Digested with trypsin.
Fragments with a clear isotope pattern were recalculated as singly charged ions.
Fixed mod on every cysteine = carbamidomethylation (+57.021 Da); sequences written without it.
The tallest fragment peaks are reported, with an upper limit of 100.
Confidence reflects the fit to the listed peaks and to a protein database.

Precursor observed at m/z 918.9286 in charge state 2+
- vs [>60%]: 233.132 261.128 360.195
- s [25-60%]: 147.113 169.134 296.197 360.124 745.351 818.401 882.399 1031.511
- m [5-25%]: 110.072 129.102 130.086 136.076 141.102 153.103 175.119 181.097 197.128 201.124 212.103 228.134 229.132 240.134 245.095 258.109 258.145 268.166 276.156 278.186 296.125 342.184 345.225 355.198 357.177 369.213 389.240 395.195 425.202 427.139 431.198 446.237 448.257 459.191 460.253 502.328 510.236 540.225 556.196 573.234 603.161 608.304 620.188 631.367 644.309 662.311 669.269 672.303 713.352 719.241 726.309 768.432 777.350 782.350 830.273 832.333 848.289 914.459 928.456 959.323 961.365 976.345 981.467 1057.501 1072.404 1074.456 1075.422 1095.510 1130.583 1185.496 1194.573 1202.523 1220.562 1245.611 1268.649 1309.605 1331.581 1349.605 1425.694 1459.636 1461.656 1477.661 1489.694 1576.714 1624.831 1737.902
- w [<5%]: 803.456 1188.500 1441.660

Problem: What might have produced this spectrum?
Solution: M(+15.99)LVQEYECHEILEK
Confidence in the match: 0.99

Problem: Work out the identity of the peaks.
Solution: 233.13: a2; 261.13: b2; 360.20: b3; 296.20: b3-CH4SO; 147.11: y1; 197.13: b2-CH4SO; 129.10: y1-H2O; 1220.56: y9; 1349.61: y10; 258.15: y2-H2O; 389.24: y3; 276.16: y2; 1477.66: y11; 1057.50: y8; 130.09: y1-NH3; 928.46: y7; 502.33: y4; 1331.58: y10-H2O; 768.43: y6; 136.08: immonium Y; 357.18: internal VQE; 631.37: y5; 427.14: internal ECH; 110.07: immonium H; 540.23: internal CHEI; 342.18: b3-H2O

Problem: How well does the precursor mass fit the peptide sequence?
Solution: Error -0.4 ppm vs. calculated m/z 918.9290.